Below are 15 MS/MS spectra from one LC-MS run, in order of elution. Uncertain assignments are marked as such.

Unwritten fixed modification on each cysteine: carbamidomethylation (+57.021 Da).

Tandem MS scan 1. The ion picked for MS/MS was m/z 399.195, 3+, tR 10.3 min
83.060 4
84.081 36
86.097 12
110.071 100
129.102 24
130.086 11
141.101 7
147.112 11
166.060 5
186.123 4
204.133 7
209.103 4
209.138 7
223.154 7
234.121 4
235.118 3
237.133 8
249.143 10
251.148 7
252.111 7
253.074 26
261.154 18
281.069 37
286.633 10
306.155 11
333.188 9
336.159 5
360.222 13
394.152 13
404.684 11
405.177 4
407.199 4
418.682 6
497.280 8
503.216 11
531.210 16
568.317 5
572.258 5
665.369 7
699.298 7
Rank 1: LAGM(+15.99)QPGSFSGK
Probability: 30%
Peak assignments:
83.060 4 ?
84.081 36 imm K-NH3
86.097 12 imm L/I
110.071 100 ?
129.102 24 y1-H2O
130.086 11 y1-NH3
141.101 7 ?
147.112 11 y1
166.060 5 ?
186.123 4 y2-H2O
204.133 7 y2
209.103 4 ?
209.138 7 ?
223.154 7 ?
234.121 4 ?
235.118 3 ?
237.133 8 ?
249.143 10 ?
251.148 7 ?
252.111 7 ?
253.074 26 ?
261.154 18 ?
281.069 37 ?
286.633 10 ?
306.155 11 ?
333.188 9 ?
336.159 5 ?
360.222 13 ?
394.152 13 ?
404.684 11 ?
405.177 4 ?
407.199 4 ?
418.682 6 ?
497.280 8 ?
503.216 11 ?
531.210 16 ?
568.317 5 ?
572.258 5 ?
665.369 7 ?
699.298 7 ?

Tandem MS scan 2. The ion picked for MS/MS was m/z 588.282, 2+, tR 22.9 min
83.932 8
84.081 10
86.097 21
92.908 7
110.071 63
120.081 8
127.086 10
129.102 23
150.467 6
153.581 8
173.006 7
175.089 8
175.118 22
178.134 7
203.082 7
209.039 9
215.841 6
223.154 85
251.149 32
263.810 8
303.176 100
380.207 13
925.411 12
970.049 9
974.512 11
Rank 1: no confident match

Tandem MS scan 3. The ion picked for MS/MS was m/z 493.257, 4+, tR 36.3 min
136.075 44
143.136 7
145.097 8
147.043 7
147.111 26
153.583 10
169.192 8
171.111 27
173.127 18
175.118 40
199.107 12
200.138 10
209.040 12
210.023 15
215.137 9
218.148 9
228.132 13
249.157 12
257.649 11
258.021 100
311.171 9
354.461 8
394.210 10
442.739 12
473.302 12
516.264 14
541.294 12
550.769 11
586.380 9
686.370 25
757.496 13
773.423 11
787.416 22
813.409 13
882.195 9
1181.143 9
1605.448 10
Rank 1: unknown

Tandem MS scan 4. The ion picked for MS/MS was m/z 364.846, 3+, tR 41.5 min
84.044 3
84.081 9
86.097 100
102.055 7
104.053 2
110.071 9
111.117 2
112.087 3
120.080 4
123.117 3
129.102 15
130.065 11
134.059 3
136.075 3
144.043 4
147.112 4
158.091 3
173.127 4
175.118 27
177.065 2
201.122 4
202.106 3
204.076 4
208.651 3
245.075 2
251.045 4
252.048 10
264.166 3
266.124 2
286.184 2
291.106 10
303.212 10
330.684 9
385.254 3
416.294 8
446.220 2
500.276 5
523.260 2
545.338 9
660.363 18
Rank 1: unassigned

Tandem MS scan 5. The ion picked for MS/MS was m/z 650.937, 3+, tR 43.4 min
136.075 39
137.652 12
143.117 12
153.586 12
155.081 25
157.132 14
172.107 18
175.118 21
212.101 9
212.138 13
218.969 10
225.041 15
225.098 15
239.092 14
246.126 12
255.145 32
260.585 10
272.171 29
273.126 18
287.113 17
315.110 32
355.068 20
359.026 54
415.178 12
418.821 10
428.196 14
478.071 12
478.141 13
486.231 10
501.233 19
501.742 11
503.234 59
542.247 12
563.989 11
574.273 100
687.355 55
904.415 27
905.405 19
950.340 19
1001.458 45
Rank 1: unknown

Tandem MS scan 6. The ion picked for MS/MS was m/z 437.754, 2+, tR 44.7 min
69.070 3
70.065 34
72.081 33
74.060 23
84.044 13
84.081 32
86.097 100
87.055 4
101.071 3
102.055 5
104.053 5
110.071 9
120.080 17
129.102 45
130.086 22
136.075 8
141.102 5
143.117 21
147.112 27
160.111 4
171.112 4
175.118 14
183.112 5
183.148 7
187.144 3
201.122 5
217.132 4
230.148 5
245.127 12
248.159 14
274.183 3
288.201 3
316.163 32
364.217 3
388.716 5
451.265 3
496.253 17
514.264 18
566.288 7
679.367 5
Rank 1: no peptide assigned

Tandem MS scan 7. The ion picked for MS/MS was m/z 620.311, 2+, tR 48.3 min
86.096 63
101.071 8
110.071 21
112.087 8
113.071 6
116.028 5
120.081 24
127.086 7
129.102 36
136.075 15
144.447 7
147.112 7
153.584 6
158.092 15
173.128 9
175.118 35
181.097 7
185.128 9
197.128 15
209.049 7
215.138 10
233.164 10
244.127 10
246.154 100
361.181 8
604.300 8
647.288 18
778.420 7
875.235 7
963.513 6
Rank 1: no confident match

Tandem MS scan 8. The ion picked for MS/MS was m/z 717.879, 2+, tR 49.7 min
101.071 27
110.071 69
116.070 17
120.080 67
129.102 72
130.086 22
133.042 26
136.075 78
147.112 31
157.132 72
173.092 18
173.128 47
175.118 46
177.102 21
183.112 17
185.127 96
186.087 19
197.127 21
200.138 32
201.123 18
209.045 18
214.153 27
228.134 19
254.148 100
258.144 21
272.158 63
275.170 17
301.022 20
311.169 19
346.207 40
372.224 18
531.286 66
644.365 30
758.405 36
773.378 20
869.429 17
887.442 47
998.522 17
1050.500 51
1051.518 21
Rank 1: unassigned

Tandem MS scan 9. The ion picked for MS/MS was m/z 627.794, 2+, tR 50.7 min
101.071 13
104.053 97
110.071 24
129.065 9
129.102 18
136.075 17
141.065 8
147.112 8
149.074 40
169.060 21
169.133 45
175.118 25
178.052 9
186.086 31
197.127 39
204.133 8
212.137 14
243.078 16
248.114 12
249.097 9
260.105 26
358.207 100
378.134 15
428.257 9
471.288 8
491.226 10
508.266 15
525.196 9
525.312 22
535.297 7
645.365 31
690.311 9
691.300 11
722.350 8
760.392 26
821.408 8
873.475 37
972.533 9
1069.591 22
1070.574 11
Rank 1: MQYDVM(+15.99)IPGGK
Probability: 75%
Peak assignments:
101.071 13 imm Q
104.053 97 imm M
110.071 24 ?
129.065 9 ?
129.102 18 y1-H2O
136.075 17 imm Y
141.065 8 ?
147.112 8 y1
149.074 40 ?
169.060 21 ?
169.133 45 ?
175.118 25 ?
178.052 9 ?
186.086 31 ?
197.127 39 ?
204.133 8 y2
212.137 14 ?
243.078 16 b2-NH3
248.114 12 ?
249.097 9 ?
260.105 26 b2
358.207 100 y4
378.134 15 ?
428.257 9 ?
471.288 8 y5
491.226 10 ?
508.266 15 ?
525.196 9 int YDVM(+15.99)
525.312 22 ?
535.297 7 ?
645.365 31 ?
690.311 9 ?
691.300 11 ?
722.350 8 ?
760.392 26 ?
821.408 8 ?
873.475 37 ?
972.533 9 ?
1069.591 22 ?
1070.574 11 ?
Probably mixed in: GQPVLDGVNSLR (2+, m/z 627.84): y1 = 175.118, b2 = 186.086, y6 = 645.365, y7 = 760.392, y8 = 873.475, y10 = 1069.591

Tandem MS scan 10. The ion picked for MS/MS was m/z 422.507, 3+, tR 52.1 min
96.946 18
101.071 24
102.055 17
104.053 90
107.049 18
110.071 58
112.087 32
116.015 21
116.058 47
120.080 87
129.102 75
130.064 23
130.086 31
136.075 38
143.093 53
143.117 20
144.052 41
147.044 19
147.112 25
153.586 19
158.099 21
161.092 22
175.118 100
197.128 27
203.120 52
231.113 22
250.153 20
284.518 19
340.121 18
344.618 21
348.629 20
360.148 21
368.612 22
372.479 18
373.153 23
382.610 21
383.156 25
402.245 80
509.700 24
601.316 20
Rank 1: unknown

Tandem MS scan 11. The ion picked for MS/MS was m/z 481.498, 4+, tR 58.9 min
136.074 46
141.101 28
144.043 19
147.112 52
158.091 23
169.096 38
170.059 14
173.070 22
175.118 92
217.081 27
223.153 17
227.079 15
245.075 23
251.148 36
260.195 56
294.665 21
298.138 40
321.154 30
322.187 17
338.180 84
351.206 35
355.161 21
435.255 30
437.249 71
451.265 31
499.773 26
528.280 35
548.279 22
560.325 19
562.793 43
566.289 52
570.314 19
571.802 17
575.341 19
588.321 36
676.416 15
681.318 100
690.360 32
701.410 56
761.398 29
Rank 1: no peptide assigned

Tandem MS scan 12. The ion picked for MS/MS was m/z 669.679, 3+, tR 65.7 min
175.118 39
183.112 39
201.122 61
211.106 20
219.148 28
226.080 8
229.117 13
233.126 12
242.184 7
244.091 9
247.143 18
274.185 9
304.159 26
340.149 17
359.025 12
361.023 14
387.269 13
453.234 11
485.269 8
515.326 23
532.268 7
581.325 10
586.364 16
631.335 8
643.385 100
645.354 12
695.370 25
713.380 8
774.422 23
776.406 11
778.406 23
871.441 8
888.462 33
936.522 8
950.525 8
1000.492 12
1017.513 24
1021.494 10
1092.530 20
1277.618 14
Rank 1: unknown

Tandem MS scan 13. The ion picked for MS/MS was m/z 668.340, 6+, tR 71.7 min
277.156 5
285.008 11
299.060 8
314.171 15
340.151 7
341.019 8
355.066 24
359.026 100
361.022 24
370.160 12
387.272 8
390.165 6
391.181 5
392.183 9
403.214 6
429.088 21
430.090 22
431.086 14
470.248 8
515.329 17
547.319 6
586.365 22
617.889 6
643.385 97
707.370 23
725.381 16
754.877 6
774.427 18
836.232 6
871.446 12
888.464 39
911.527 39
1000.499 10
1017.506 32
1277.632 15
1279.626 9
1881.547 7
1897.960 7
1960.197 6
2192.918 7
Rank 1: no reliable match

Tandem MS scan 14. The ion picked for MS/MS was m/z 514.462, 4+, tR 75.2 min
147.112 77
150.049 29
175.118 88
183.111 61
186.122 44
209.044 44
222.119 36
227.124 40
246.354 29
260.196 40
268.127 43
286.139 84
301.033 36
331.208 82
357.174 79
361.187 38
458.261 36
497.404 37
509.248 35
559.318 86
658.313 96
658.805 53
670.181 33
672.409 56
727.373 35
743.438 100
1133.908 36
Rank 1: no reliable match

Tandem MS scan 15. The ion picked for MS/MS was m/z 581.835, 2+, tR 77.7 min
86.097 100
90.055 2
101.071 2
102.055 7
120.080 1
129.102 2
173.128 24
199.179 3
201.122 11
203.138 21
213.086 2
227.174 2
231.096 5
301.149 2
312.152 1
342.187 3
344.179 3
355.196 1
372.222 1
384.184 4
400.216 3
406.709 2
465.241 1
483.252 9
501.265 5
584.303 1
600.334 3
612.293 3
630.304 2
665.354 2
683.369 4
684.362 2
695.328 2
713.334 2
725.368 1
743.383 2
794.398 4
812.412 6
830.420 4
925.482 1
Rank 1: TAAIYRRPSK
Probability: 55%
Peak assignments:
86.097 100 imm L/I
90.055 2 ?
101.071 2 ?
102.055 7 ?
120.080 1 ?
129.102 2 y1-H2O
173.128 24 ?
199.179 3 ?
201.122 11 ?
203.138 21 ?
213.086 2 ?
227.174 2 ?
231.096 5 ?
301.149 2 ?
312.152 1 ?
342.187 3 ?
344.179 3 ?
355.196 1 ?
372.222 1 ?
384.184 4 ?
400.216 3 ?
406.709 2 ?
465.241 1 ?
483.252 9 ?
501.265 5 ?
584.303 1 ?
600.334 3 ?
612.293 3 ?
630.304 2 ?
665.354 2 ?
683.369 4 ?
684.362 2 ?
695.328 2 ?
713.334 2 ?
725.368 1 ?
743.383 2 ?
794.398 4 ?
812.412 6 ?
830.420 4 ?
925.482 1 ?

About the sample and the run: Species: Nitrospira moscoviensis. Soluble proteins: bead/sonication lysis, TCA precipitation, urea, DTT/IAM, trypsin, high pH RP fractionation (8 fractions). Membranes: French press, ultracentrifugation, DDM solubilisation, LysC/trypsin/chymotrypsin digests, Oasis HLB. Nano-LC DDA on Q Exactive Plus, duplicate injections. Sample details: run type: fraction series; strain: M-1; genome: NZ_CP011801.1; material: cells; medium: NOB mineral salts medium with nitrite; setting: membrane bioreactor, steady state; extract: soluble protein fraction, high pH reversed-phase fractionated; fraction: high pH fraction 4. The peptides come from proteins digested with trypsin.